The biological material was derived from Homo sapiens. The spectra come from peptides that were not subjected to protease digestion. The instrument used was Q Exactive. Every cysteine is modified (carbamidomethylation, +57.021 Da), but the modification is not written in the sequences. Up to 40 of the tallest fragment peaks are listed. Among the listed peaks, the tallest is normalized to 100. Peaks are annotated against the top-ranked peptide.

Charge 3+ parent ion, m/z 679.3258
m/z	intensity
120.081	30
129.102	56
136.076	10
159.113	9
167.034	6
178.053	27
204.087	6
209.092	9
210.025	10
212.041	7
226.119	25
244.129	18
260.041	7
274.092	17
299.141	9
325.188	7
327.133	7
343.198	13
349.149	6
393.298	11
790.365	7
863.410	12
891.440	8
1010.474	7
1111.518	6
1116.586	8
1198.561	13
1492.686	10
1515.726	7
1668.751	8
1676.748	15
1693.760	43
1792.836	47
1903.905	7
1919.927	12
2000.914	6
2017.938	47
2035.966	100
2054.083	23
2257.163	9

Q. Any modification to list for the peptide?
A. No, nothing to report.

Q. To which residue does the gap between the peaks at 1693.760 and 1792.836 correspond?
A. For a gap of 99.076, the match is valine (V), with residue mass 99.068.

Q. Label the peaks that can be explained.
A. immonium F at 120.08; b2-H2O at 226.12; b2 at 244.13; b3-H2O at 325.19; b3 at 343.20; int. NSF at 349.15; y13 2+ at 790.37; y7 at 863.41; y8 at 1010.47; y9 at 1111.52; y10 at 1198.56; y12 at 1492.69; y14-NH3 at 1676.75; y14 at 1693.76; y15 at 1792.84; y16-NH3 at 1903.91; p at 2035.97

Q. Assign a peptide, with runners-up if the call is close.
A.
#1 DKVNSFFSTFKEKESQD (confidence 99%)

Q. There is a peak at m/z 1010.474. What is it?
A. The peak at m/z 1010.474 is the ion y8, which here means the last 8 residues (FKEKESQD), charge 1+.

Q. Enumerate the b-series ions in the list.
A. b2 and b3.